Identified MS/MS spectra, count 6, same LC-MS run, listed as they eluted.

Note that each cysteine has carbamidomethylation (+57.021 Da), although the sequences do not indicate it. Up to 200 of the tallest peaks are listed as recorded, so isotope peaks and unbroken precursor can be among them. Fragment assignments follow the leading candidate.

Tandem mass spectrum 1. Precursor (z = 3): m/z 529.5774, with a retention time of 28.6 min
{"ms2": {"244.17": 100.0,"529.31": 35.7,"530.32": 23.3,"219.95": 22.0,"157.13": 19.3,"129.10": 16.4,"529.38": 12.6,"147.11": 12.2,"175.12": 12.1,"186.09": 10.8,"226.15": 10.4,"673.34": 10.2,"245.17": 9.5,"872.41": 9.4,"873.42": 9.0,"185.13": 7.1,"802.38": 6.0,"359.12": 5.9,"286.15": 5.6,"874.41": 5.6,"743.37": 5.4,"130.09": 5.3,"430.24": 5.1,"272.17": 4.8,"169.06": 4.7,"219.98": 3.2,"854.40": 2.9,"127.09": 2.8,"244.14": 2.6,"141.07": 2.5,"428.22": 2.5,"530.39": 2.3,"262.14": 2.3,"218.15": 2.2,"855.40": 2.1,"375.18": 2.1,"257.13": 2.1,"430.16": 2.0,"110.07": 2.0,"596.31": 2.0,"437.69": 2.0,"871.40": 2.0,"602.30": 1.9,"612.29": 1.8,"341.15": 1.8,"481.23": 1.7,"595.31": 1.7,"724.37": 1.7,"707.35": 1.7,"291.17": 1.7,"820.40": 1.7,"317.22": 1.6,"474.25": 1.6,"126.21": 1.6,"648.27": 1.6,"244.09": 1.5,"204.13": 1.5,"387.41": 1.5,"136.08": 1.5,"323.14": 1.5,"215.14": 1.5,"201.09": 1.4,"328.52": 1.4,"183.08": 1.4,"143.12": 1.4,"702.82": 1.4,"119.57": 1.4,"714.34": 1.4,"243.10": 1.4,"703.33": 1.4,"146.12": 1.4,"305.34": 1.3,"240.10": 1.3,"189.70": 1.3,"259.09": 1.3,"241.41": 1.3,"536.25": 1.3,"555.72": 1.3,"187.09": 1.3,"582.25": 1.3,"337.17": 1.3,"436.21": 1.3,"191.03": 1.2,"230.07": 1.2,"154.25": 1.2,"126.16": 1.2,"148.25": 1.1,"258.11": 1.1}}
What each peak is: 147.11 -> y1+ +K | 218.15 -> y2+ +A | 648.27 -> y6+ | 437.69 -> y8++ +PE | 612.29 -> b6+ | 129.10 -> y1-H2O+ | 130.09 -> y1-NH3+
Sequence: KAGEPETPEGEEDAK
ID confidence: 90%
Modifications: none

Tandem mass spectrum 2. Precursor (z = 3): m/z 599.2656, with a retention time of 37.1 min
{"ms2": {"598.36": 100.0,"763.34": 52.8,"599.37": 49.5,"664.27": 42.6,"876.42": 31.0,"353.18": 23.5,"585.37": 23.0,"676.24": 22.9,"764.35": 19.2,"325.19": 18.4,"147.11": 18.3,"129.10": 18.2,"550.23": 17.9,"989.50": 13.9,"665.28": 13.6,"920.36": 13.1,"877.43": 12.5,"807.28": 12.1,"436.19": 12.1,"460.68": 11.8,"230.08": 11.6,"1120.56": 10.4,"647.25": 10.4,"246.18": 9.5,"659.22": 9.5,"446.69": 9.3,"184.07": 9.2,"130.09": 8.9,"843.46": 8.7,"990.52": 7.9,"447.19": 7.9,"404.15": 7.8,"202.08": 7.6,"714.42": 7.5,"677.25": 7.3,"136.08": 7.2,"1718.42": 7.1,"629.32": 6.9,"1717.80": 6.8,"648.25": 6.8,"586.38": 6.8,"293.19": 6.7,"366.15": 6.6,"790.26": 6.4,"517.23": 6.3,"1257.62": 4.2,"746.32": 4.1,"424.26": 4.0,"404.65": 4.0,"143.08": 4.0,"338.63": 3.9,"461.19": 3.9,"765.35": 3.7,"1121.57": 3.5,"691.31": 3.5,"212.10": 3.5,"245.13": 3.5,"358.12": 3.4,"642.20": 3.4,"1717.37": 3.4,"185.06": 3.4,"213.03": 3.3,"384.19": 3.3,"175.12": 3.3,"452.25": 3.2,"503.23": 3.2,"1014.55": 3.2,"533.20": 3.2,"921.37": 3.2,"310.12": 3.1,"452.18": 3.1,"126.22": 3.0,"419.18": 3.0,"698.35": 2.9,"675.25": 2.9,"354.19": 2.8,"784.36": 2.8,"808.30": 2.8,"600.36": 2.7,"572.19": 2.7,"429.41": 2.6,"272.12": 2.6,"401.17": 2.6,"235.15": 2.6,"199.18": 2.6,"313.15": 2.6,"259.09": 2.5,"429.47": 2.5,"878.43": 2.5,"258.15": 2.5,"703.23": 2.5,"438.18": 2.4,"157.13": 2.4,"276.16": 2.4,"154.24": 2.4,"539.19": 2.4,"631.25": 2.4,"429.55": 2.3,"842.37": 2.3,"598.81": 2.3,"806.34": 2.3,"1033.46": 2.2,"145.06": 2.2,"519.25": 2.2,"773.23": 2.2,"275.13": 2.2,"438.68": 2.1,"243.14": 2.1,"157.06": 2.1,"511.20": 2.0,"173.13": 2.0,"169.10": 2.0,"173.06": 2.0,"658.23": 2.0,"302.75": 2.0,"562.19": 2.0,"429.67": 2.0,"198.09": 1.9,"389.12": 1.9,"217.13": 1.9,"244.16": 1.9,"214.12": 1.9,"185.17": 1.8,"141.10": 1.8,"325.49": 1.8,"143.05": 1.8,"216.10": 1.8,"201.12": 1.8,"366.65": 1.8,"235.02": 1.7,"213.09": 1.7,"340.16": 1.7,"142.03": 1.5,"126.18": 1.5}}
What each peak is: 147.11 -> y1+ +K | 276.16 -> y2+ +E | 436.19 -> y3+ +C | 550.23 -> y4+ +N | 664.27 -> y5+ +N | 763.34 -> y6+ +V | 876.42 -> y7+ +I | 989.50 -> y8+ +L | 1120.56 -> y9+ +M | 1257.62 -> y10+ +H | 629.32 -> y10++ | 230.08 -> b2+ +ND | 539.19 -> b5+ +GDH | 676.24 -> b6+ +H | 338.63 -> b6++ | 807.28 -> b7+ +M | 404.15 -> b7++ | 920.36 -> b8+ +L | 460.68 -> b8++ | 1033.46 -> b9+ +I | 517.23 -> b9++ | 129.10 -> y1-H2O+ | 130.09 -> y1-NH3+ | 258.15 -> y2-H2O+ | 533.20 -> y4-NH3+ | 647.25 -> y5-NH3+ | 746.32 -> y6-NH3+ | 658.23 -> b6-H2O+ | 659.22 -> b6-NH3+ | 790.26 -> b7-NH3+ | 452.18 -> b8-NH3++ | 202.08 -> a2+ | 648.25 -> a6+ | 145.06 -> int DG-CO | 173.06 -> int DG | 214.12 -> int VN | 245.13 -> int ML | 275.13 -> int HH | 310.12 -> int GDH | 389.12 -> int NNC | 519.25 -> int HHML | 404.65 -> b7++ iso1 | 665.28 -> y5+ iso1 | 677.25 -> b6+ iso1 | 764.35 -> y6+ iso1 | 765.35 -> y6+ iso2 | 877.43 -> y7+ iso1 | 878.43 -> y7+ iso2 | 921.37 -> b8+ iso1 | 1121.57 -> y9+ iso1
Sequence: NDGDHHMLIVNNCEK
ID confidence: 99%
Modifications: only the fixed ones

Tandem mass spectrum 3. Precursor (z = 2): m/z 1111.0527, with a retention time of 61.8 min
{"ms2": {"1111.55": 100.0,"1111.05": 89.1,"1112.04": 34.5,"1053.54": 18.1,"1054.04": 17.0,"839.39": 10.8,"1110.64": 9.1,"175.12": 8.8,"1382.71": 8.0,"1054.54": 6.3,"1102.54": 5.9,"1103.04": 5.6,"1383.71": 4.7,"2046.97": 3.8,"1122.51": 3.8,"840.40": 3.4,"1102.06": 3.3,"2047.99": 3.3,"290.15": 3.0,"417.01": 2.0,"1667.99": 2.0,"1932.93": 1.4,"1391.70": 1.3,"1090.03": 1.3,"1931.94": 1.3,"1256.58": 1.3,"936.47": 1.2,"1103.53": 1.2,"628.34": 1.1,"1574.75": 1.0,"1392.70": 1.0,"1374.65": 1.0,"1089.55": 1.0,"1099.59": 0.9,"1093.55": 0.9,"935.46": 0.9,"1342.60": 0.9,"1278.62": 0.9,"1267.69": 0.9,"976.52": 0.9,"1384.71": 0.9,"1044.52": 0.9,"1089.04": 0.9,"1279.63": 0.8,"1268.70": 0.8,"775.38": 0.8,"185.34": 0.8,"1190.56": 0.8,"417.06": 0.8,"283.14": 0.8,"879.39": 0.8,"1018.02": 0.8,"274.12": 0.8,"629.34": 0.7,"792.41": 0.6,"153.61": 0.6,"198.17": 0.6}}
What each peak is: 175.12 -> y1+ +R | 290.15 -> y2+ +D | 839.39 -> y7+ | 1122.51 -> y10+ +PAD | 1278.62 -> y11+ +R | 1391.70 -> y12+ +I | 1018.02 -> y18++ | 1053.54 -> y19++ +A | 1099.59 -> b10+ | 1267.69 -> b12+ +PA | 1382.71 -> b13+ +D | 1931.94 -> b18+ | 2046.97 -> b19+ +D | 1374.65 -> y12-NH3+ | 1044.52 -> y19-H2O++ | 1102.06 -> prec-H2O++ | 1102.54 -> prec-NH3++ | 1111.05 -> prec++ | 283.14 -> int PNA | 840.40 -> y7+ iso1 | 1054.04 -> y19++ iso1 | 1054.54 -> y19++ iso2 | 1103.04 -> prec-NH3++ iso1 | 1111.55 -> prec++ iso1 | 1268.70 -> b12+ iso1 | 1279.63 -> y11+ iso1 | 1383.71 -> b13+ iso1 | 1384.71 -> b13+ iso2 | 1392.70 -> y12+ iso1 | 1932.93 -> b18+ iso1
Sequence: DAFPNATIIRPADIYGSEDR
ID confidence: 90%
Modifications: none

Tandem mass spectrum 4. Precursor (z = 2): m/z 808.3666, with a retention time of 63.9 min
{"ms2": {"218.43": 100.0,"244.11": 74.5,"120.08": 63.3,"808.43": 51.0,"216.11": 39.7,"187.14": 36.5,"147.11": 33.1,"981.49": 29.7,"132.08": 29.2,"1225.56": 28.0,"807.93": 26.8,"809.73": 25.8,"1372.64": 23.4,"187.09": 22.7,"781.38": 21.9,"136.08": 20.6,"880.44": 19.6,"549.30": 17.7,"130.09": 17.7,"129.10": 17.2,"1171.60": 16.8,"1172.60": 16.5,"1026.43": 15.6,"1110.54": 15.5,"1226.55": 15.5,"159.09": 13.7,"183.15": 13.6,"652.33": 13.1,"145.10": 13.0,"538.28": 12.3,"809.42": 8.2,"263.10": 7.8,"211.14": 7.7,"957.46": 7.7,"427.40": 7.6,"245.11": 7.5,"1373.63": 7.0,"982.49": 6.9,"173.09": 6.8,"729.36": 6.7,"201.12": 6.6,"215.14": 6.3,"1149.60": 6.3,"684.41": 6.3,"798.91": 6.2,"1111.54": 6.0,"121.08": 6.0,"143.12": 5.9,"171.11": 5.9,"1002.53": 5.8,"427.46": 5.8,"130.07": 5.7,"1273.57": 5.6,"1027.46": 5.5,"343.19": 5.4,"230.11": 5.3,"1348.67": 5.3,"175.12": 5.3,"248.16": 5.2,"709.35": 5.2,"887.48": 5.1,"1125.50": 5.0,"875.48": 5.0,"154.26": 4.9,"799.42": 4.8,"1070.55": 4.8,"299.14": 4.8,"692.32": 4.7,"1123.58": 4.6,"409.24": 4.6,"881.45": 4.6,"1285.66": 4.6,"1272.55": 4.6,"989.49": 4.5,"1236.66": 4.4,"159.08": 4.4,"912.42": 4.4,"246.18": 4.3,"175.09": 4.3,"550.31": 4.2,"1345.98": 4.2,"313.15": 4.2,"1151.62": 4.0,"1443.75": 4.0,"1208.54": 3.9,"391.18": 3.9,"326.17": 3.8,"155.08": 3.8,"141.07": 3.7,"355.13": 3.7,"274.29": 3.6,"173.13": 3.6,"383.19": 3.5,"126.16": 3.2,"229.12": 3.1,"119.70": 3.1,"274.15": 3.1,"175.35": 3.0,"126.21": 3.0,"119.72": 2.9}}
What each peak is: 147.11 -> y1+ +K | 246.18 -> y2+ +V | 409.24 -> y3+ +Y | 538.28 -> y4+ +E | 652.33 -> y5+ +N | 781.38 -> y6+ +E | 880.44 -> y7+ +V | 981.49 -> y8+ +T | 1110.54 -> y9+ +E | 1225.56 -> y10+ +D | 1372.64 -> y11+ +F | 244.11 -> b2+ +GW | 391.18 -> b3+ +F | 129.10 -> y1-H2O+ | 130.09 -> y1-NH3+ | 1208.54 -> y10-NH3+ | 216.11 -> a2+ | 173.13 -> int TV-CO | 201.12 -> int TV | 229.12 -> int VE | 263.10 -> int FD | 120.08 -> Imm-F | 136.08 -> Imm-Y | 159.09 -> Imm-W | 121.08 -> Imm-F iso1 | 245.11 -> b2+ iso1 | 982.49 -> y8+ iso1 | 1111.54 -> y9+ iso1
Sequence: GWFDETVENEYVK
ID confidence: 99%
Modifications: none

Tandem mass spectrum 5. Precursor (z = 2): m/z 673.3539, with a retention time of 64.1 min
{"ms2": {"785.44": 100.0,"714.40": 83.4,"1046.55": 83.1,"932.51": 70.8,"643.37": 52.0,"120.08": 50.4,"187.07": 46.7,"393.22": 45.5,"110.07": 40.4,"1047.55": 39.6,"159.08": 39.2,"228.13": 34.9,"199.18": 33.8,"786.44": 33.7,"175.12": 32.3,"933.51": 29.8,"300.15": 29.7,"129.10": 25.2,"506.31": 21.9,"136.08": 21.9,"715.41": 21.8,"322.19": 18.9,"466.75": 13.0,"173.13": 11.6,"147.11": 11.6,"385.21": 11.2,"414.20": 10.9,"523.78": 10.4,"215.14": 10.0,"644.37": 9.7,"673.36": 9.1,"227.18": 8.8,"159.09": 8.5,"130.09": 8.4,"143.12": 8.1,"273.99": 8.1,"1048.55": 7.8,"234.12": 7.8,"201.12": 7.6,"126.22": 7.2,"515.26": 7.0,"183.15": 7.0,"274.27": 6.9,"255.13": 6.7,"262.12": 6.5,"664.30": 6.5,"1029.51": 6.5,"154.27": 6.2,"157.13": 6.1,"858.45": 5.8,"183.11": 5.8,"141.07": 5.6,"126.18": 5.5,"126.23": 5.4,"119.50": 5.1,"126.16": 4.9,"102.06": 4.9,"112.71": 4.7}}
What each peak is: 175.12 -> y1+ +R | 322.19 -> y2+ +F | 393.22 -> y3+ +A | 506.31 -> y4+ +I | 643.37 -> y5+ +H | 714.40 -> y6+ +A | 785.44 -> y7+ +A | 932.51 -> y8+ +F | 466.75 -> y8++ | 1046.55 -> y9+ +N | 523.78 -> y9++ | 187.07 -> b2+ +DA | 300.15 -> b3+ +L | 414.20 -> b4+ +N | 1029.51 -> y9-NH3+ | 515.26 -> y9-NH3++ | 159.08 -> a2+ | 673.36 -> prec++ | 228.13 -> int LN | 234.12 -> int NF-CO | 262.12 -> int NF | 110.07 -> Imm-H | 120.08 -> Imm-F | 644.37 -> y5+ iso1 | 715.41 -> y6+ iso1 | 786.44 -> y7+ iso1 | 933.51 -> y8+ iso1 | 1047.55 -> y9+ iso1 | 1048.55 -> y9+ iso2
Sequence: DALNFAAHIAFR
ID confidence: 99%
Modifications: none

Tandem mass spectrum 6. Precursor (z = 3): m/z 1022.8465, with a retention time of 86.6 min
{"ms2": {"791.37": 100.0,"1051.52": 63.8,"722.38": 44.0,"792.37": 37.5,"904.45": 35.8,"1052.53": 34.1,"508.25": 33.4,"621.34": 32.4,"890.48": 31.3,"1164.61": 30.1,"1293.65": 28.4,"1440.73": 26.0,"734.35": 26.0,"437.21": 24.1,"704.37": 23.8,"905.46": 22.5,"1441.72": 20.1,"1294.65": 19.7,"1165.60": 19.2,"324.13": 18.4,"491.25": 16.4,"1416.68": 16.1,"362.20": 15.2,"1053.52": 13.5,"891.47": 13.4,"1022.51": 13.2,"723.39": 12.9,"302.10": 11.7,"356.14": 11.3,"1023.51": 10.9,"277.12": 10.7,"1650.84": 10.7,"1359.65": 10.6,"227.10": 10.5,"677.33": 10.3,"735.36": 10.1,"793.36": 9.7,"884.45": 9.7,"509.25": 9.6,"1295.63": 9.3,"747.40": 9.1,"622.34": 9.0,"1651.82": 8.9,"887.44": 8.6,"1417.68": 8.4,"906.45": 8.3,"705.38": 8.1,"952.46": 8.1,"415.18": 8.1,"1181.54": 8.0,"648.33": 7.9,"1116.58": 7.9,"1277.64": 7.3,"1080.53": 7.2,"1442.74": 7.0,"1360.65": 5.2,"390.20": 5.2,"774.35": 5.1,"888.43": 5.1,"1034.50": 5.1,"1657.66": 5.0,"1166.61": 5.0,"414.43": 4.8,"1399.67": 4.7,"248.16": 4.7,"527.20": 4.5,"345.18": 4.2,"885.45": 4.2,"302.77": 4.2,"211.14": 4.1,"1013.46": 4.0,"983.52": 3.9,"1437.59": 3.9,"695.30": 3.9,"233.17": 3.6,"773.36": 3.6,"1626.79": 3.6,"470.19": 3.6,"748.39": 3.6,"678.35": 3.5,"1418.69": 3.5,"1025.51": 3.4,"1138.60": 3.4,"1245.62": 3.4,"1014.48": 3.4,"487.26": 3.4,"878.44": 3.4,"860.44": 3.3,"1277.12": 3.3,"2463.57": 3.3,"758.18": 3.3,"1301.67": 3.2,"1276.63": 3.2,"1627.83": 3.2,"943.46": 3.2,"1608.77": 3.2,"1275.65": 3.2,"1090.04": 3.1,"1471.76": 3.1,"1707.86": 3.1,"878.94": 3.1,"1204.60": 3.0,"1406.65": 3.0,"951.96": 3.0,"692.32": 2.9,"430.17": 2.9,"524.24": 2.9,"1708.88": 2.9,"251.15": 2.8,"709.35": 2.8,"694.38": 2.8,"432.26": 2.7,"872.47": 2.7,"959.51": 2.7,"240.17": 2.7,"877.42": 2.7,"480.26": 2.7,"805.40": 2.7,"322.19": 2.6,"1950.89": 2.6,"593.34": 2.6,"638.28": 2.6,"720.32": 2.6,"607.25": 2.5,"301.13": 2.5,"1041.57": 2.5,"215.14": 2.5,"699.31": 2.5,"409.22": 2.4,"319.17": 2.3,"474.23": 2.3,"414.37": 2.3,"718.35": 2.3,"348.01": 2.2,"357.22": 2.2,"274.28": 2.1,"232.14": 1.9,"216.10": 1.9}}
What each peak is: 248.16 -> y2+ +TK | 362.20 -> y3+ +N | 491.25 -> y4+ +E | 677.33 -> y5+ +W | 734.35 -> y6+ +G | 791.37 -> y7+ +G | 904.45 -> y8+ +L | 1051.52 -> y9+ +F | 1164.61 -> y10+ +I | 1293.65 -> y11+ +E | 1440.73 -> y12+ +F | 1650.84 -> y14+ +PI | 1707.86 -> y15+ +G | 324.13 -> b3+ +DAH | 437.21 -> b4+ +L | 508.25 -> b5+ +A | 621.34 -> b6+ +L | 722.38 -> b7+ +T | 890.48 -> b9+ +PA | 1116.58 -> b11+ +PE | 1245.62 -> b12+ +E | 1359.65 -> b13+ +N | 1416.68 -> b14+ +G | 1626.79 -> b16+ +PI | 887.44 -> b17++ +F | 951.96 -> b18++ +E | 1138.60 -> b21++ +IFL | 345.18 -> y3-NH3+ | 474.23 -> y4-NH3+ | 773.36 -> y7-H2O+ | 774.35 -> y7-NH3+ | 1034.50 -> y9-NH3+ | 1275.65 -> y11-H2O+ | 1276.63 -> y11-NH3+ | 1080.53 -> y19-NH3++ | 704.37 -> b7-H2O+ | 872.47 -> b9-H2O+ | 1399.67 -> b14-NH3+ | 1608.77 -> b16-H2O+ | 805.40 -> b16-NH3++ | 878.44 -> b17-H2O++ | 943.46 -> b18-NH3++ | 409.22 -> a4+ | 593.34 -> a6+ | 694.38 -> a7+ | 211.14 -> int PI | 215.14 -> int LT | 216.10 -> int NT | 227.10 -> int PE | 251.15 -> int HL | 277.12 -> int FE | 301.13 -> int GGW | 322.19 -> int AHL | 356.14 -> int PEE | 390.20 -> int IFE | 430.17 -> int WEN | 470.19 -> int PEEN | 487.26 -> int PIFE | 524.24 -> int PAPEE | 509.25 -> b5+ iso1 | 622.34 -> b6+ iso1 | 723.39 -> b7+ iso1 | 792.37 -> y7+ iso1 | 878.94 -> b17-H2O++ iso1 | 905.46 -> y8+ iso1 | 1052.53 -> y9+ iso1 | 1053.52 -> y9+ iso2 | 1165.60 -> y10+ iso1 | 1166.61 -> y10+ iso2 | 1294.65 -> y11+ iso1 | 1360.65 -> b13+ iso1 | 1417.68 -> b14+ iso1 | 1441.72 -> y12+ iso1 | 1442.74 -> y12+ iso2
Sequence: DAHLALTPAPEENGPIFEIFLGGWENTK
ID confidence: 99%
Modifications: none

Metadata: organism=Drosophila melanogaster. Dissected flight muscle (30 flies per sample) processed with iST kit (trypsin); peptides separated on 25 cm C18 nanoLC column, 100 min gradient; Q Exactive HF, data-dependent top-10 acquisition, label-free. Peptides were produced with trypsin as the protease. Mass spectrometer Q Exactive HF, fragmentation HCD.